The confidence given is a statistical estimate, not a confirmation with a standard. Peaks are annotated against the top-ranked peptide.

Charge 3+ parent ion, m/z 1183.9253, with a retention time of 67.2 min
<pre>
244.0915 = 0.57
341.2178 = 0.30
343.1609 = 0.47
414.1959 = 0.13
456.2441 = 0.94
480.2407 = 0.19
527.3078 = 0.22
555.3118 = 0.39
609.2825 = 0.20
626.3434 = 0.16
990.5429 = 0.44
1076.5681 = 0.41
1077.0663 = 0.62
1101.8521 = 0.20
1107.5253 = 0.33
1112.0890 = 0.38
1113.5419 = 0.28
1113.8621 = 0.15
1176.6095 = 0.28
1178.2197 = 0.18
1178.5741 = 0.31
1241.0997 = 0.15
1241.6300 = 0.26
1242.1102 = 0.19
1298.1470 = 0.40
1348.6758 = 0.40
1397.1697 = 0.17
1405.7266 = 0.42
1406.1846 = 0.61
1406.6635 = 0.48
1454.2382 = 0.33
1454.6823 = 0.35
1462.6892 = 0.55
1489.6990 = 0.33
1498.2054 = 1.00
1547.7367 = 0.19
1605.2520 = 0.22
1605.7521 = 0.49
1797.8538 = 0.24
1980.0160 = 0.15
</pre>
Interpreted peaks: y4 (480.2407), y5 +E (609.2825), y19^2+ (990.5429), y21^2+ +GD (1076.5681), y22^2+ +A (1112.0890), y23^2+ +E (1176.6095), y25^2+ +NE (1298.1470), y26^2+ +T (1348.6758), y28^2+ +NN (1462.6892), y29^2+ +A (1498.2054), y31^2+ +DV (1605.2520), b3 +LVQ (341.2178), b4 +D (456.2441), b5 +V (555.3118), b6 +A (626.3434), y27-17^2+ (1397.1697), y29-17^2+ (1489.6990), internal QD (244.0915), internal VQD (343.1609), internal QDVA (414.1959), y21^2+ M+1 (1077.0663), y31^2+ M+1 (1605.7521)
Top hit: LVQDVANNTNEEAGDGTTTATVLARSIAKEGFEK, probability 90%
Precursor error: -1.5 ppm | Intensity explained: 64% | Backbone bonds with an ion: 12 of 33 | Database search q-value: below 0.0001 | Protein: 60 kDa heat shock protein, mitochondrial (HSPD1, P10809) | Location: 97-130 | Observed mass: 3548.754 Da

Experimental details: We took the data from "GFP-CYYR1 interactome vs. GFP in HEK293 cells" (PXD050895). Organism: Homo sapiens. GFP-Trap pull-down from transfected HEK293 lysates, on-bead trypsin/LysC digestion, C18 StageTip desalting; nanoLC (50 cm C18, 91 min gradient) on Q Exactive HF-X, data-dependent top-20 HCD, label-free quantification. Sample details: strain: HEK293; material: cell lysate; extract: GFP-Trap affinity pull-down. Digested with trypsin. The fragmentation method was HCD, and the measurements were made on Q Exactive HF-X.